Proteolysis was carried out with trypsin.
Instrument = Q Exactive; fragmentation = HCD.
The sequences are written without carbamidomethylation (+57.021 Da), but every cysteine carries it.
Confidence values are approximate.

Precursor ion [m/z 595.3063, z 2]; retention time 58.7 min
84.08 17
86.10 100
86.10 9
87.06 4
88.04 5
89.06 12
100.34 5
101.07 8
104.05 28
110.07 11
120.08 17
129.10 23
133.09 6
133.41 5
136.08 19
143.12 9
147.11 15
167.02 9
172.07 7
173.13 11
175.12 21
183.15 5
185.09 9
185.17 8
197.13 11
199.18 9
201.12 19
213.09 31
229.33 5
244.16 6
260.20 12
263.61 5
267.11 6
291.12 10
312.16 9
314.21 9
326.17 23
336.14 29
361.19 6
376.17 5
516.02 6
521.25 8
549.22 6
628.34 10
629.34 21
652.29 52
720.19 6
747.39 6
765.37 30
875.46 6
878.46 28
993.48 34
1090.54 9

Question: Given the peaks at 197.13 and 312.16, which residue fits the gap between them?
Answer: The gap is 115.03, which matches aspartate (D), residue mass 115.03.

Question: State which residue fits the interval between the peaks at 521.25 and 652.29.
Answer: The spacing comes out at 131.04. That corresponds to methionine (M), residue mass 131.04.

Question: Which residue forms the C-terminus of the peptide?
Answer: Arginine, i.e. R.

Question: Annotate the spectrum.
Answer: y1 = 175.12; y4 = 521.25; y5 = 652.29; y6 = 765.37; y7 = 878.46; y8 = 993.48; y9 = 1090.54; b2 = 197.13; b3 = 312.16; y3-NH3 = 376.17; internal PD-CO = 185.09; internal PD = 213.09; internal PDL = 326.17; immonium L/I = 86.10; immonium D = 88.04; immonium Q = 101.07; immonium M = 104.05

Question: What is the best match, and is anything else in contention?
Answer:
  VPDLIMQSMR [0.99]

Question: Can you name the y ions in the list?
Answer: y1, y4, y5, y6, y7, y8 and y9.